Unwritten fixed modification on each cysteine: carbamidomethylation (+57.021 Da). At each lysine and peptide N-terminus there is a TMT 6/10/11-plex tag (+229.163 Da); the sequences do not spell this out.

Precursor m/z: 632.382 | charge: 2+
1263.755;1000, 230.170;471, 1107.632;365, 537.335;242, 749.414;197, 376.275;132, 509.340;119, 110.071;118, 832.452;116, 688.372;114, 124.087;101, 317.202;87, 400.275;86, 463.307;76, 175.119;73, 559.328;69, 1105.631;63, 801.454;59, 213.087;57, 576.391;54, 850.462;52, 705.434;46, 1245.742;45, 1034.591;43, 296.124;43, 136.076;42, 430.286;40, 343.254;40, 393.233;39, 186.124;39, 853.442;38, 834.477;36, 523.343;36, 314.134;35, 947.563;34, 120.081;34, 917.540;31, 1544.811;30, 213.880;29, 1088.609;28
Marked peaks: 376.275 y1+ +K; 463.307 y2+ +S; 576.391 y3+ +L; 705.434 y4+ +E; 834.477 y5+ +E; 947.563 y6+ +L; 317.202 b1+ +S; 430.286 b2+ +L; 559.328 b3+ +E; 688.372 b4+ +E; 801.454 b5+ +L; 1263.755 prec+; 230.170 whole tag
Assignment: SLEELSK
Match probability: 99%
Competing matches: none
Molecular formula: C50[13C]8H100N10[15N]2O18
Calculated monoisotopic mass: 1262.7488 Da
Bonds covered: 6 of 6
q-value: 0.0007
Taxon: Homo sapiens
Observed mass: 1262.749 Da
Order taken from the database: none

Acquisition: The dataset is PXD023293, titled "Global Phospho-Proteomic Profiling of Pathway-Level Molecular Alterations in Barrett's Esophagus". Species: Homo sapiens. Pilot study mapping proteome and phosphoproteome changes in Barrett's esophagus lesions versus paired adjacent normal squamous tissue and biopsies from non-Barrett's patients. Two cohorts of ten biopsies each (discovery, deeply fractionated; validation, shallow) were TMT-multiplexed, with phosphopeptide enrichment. Recorded for this sample: material: esophageal biopsy; multiplexed: Barrett's esophagus, paired adjacent normal and non-Barrett's control biopsies. Digested with trypsin. Instrument of acquisition: Q Exactive HF-X. Peaks come from MaxQuant's processed lists, in which most multiply charged fragments are given as 1+.